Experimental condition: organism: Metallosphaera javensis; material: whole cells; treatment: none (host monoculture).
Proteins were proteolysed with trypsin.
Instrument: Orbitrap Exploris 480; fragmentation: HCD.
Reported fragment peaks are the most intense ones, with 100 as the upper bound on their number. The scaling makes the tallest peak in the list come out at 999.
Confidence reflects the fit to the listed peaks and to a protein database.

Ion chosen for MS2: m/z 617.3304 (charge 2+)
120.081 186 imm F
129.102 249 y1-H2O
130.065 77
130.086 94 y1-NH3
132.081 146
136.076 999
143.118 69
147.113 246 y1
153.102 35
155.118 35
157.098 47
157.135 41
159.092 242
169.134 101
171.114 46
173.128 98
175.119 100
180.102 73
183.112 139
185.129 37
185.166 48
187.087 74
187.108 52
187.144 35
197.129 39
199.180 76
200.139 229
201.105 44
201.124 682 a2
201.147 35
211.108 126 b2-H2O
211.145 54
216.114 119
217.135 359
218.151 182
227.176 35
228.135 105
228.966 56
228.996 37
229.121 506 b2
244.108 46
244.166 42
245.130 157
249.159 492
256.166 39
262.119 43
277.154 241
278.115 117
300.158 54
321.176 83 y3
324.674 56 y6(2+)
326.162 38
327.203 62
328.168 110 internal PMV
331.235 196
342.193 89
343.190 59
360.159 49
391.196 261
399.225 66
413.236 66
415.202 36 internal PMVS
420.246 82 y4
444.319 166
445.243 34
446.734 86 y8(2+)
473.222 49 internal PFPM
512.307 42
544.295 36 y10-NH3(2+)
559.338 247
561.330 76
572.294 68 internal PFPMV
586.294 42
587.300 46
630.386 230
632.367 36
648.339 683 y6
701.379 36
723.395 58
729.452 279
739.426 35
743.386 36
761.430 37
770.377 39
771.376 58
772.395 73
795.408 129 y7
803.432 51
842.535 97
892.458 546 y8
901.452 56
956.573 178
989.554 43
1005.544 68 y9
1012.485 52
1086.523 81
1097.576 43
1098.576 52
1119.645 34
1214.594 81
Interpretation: EVIPFPMVSSK [confident, 99%]
Mods: none | Formula: C57H92N12O16S | Explained intensity: 33% | Bond coverage: 7 of 10 | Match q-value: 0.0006 | Residues the ladder does not order: E1-V2, P6-M7